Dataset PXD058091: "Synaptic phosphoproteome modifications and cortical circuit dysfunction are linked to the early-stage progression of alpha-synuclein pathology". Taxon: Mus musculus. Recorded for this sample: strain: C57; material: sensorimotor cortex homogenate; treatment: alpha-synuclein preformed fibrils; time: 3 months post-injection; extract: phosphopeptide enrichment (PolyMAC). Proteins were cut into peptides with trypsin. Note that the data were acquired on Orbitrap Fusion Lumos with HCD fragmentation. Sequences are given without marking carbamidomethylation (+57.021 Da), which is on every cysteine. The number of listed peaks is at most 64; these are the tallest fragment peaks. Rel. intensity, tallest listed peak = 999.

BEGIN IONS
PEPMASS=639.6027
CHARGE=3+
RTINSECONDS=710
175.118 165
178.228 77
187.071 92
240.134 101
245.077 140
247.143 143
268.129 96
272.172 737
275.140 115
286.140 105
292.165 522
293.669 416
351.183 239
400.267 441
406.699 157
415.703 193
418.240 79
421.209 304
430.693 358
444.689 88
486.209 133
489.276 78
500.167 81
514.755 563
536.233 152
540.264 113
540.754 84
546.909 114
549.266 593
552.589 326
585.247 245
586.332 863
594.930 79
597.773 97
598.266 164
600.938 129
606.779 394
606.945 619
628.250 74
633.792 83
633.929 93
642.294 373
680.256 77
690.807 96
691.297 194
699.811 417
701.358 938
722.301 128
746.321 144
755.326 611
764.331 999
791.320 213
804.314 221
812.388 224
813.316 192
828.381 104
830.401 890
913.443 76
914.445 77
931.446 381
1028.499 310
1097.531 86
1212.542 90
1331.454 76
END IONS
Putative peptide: YKEDADS[Phospho]PTEDGEKPR [high]
Mods: phosphorylation on S7
Chemical formula: C76H118N21O35P
Precursor error: +1.3 ppm
Explained intensity: 78%
Precursor neutral mass: 1915.786 Da
Labelled peaks:
mz,ion
175.118,y1
272.172,y2
400.267,y3
586.332,y5
293.669,y5²⁺
701.358,y6
351.183,y6²⁺
830.401,y7
415.703,y7²⁺
931.446,y8
1028.499,y9
514.755,y9²⁺
813.316,y14²⁺
585.247,y15³⁺
292.165,b2
421.209,b3
536.233,b4
722.301,b6
1331.454,b11
812.388,y7-H2O
406.699,y7-H2O²⁺
913.443,y8-H2O
1097.531,y10-H3PO4
549.266,y10-H3PO4²⁺
1212.542,y11-H3PO4
606.779,y11-H3PO4²⁺
642.294,y12-H3PO4²⁺
699.811,y13-H3PO4²⁺
764.331,y14-H3PO4²⁺
804.314,y14-H2O²⁺
828.381,y15-H3PO4²⁺
275.140,b2-NH3
791.320,b7-H3PO4
444.689,b8-H3PO4²⁺
606.945,parent-H3PO4³⁺
633.929,parent-NH3³⁺
187.071,internal-DA
245.077,internal-ED
914.445,y8-H2O iso1